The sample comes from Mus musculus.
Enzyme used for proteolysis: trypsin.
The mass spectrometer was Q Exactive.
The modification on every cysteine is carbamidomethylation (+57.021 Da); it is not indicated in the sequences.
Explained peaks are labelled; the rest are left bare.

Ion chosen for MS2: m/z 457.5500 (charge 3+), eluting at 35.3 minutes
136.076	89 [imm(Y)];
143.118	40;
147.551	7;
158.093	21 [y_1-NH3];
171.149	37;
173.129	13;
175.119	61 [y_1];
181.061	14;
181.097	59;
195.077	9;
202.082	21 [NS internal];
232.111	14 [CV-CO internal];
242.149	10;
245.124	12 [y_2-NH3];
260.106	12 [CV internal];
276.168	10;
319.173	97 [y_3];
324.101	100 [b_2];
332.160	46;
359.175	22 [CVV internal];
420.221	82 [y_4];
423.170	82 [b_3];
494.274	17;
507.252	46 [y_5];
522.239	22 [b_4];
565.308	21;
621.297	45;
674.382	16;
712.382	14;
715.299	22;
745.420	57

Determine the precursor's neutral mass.
With 1.00728 as the proton mass, (m/z − 1.00728) × 3 = 1369.628 Da.

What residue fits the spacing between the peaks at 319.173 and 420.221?
The match is threonine (T): gap 101.048, residue mass 101.048.

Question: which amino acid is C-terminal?
Arginine, i.e. R.

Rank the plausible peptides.
YCVVVENSTGSR (very strong, 99%)

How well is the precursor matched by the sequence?
Referenced to the computed m/z of 457.5505, the error is -1.1 ppm.

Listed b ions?
b2, b3 and b4.

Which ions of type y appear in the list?
y1, y3, y4 and y5.

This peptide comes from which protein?
Titin (Ttn, A2ASS6), residues 18678 to 18689.